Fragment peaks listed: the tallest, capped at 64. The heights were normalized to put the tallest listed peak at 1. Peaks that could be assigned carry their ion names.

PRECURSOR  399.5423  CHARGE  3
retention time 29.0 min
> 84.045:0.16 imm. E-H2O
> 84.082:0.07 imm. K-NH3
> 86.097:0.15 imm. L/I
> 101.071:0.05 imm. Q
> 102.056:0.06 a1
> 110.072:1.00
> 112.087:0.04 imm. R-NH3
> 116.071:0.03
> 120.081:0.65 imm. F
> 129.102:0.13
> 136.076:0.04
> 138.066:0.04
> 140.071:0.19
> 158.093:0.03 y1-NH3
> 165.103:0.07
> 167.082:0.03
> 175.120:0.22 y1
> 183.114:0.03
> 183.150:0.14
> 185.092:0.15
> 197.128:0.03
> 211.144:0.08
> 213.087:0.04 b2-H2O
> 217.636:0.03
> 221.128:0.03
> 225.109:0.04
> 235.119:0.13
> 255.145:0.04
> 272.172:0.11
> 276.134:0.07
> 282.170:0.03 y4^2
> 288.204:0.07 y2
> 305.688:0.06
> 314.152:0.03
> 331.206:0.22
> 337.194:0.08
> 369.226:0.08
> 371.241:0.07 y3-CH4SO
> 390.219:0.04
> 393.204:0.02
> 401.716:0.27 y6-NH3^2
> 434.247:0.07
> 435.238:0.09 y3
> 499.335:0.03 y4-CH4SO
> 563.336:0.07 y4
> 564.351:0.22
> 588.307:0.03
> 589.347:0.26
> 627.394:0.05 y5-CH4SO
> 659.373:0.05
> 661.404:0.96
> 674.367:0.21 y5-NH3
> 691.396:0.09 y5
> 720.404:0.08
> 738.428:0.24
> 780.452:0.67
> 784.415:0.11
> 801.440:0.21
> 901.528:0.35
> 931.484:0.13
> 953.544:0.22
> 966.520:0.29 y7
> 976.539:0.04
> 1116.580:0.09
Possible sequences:
1. ETFQQKM[Oxidation]LR: 0.99
Formula: C51H85N15O16S; Monoisotopic mass: 1195.6019 Da; Mass error: +2.6 ppm; Share of listed intensity explained: 29%; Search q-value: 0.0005; Protein match: Telomeric repeat-binding factor 2 (TERF2, Q15554); Stretches of unproven order: E1-T2, F3-Q4

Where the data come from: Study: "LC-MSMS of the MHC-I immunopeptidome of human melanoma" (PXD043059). Taxon: Homo sapiens. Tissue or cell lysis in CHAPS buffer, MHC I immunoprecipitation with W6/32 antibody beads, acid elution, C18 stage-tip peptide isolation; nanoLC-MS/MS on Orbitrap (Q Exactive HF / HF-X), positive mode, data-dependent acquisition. The experiment did not involve protease digestion of the sample.